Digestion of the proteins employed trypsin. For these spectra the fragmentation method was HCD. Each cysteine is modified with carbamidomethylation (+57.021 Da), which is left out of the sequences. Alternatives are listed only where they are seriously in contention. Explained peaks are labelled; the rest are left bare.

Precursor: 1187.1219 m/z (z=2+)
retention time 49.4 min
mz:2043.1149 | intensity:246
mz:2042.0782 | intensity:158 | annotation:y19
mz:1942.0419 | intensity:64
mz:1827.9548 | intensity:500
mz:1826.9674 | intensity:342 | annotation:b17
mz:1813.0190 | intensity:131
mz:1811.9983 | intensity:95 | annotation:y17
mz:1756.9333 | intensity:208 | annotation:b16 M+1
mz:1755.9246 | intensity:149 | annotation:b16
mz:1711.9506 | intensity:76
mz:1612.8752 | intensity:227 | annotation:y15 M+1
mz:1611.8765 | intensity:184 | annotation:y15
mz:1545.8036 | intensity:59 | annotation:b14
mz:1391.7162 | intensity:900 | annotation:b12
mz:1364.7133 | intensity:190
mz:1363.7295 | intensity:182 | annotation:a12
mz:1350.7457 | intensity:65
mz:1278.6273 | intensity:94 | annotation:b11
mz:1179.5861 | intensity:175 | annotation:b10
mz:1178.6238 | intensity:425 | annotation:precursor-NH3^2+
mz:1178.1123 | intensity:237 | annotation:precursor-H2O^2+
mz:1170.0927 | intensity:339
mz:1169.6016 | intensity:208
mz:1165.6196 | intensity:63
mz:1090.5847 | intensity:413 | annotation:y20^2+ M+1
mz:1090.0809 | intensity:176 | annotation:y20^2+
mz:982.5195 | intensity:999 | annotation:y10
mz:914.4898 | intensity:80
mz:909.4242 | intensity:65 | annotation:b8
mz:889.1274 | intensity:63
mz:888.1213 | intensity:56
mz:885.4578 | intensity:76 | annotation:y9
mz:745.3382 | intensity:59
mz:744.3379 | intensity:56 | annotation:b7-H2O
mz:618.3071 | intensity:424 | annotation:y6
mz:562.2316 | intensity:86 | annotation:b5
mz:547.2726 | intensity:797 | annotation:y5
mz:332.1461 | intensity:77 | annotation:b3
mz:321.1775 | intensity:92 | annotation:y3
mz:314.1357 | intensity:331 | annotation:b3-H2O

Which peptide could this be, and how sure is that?
GHHTETVFNRVLPGPIAPESSK 99%

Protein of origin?
Chromodomain-helicase-DNA-binding protein 8 (CHD8, Q9HCK8), residues 2395 to 2416.

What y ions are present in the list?
y3, y5, y6, y9, y10, y15, y17, y19 and y20.

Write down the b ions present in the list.
b3, b5, b8, b10, b11, b12, b14, b16 and b17.

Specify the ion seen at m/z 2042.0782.
Identity of m/z 2042.0782: y19 - the last 19 residues (TETVFNRVLPGPIAPESSK), charge 1+.